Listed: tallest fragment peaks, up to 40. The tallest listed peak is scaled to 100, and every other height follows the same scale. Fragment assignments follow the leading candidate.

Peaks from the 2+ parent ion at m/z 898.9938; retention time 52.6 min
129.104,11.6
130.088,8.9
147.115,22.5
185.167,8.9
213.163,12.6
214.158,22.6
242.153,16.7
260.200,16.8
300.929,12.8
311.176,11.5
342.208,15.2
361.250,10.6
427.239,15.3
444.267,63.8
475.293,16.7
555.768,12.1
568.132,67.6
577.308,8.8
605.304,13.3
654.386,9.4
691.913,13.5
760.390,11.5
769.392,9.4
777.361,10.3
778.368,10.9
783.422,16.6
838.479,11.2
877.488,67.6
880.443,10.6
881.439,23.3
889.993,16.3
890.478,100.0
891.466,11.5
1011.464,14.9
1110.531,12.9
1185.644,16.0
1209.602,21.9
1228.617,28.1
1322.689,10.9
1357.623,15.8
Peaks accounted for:
- 147.115: y1 +K
- 260.200: y2 +I
- 577.308: y4 +DW[+15.9949]
- 1185.644: y11
- 242.153: b2 +QI
- 129.104: y1-18
- 130.088: y1-17
- 444.267: y3-18
- 214.158: a2
- 889.993: prec-18^2
- 890.478: prec-17^2
Call: QILEQGGPQAVVDW[+15.9949]IK
Confidence in the match: 40%

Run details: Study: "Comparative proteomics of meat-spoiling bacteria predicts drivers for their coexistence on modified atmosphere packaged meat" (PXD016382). The proteins had been digested by trypsin. Spectra were acquired by HCD fragmentation; the instrument was Q Exactive HF-X.